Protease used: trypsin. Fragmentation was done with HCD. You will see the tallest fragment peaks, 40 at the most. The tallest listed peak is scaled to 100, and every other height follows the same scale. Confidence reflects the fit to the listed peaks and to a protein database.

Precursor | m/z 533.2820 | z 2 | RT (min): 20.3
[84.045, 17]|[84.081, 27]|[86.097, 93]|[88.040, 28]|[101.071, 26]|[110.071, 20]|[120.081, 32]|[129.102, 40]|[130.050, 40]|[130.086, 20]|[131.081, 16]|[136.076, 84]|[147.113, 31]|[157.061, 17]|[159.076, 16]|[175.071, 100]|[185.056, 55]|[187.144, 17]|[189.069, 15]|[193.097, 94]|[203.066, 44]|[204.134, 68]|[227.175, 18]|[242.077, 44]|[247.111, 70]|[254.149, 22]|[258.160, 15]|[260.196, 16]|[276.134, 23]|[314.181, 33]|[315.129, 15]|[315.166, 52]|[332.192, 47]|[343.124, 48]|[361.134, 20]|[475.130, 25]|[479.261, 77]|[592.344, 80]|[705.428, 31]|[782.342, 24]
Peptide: DSGTILFQGK (99%)
Calculated monoisotopic mass: 1064.5502 Da; Mass error: -0.7 ppm; Explained intensity: 70%; Bonds covered: 7 of 9; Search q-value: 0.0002; Observed mass: 1064.549 Da; Order not fixed by the main ion series: D1-S2, G3-T4
Ion assignments: imm Q-NH3 (84.045), imm K-NH3 (84.081), imm L/I (86.097), a1 (88.040), imm Q (101.071), imm F (120.081), y1-H2O (129.102), y1-NH3 (130.086), int GT-CO (131.081), y1 (147.113), int GT (159.076), a2 (175.071), b2-H2O (185.056), b2 (203.066), y2 (204.134), int IL (227.175), b3-H2O (242.077), int FQ (276.134), y3-H2O (314.181), y3-NH3 (315.166), y3 (332.192), b4-H2O (343.124), b4 (361.134), y4 (479.261), y5 (592.344), y6 (705.428)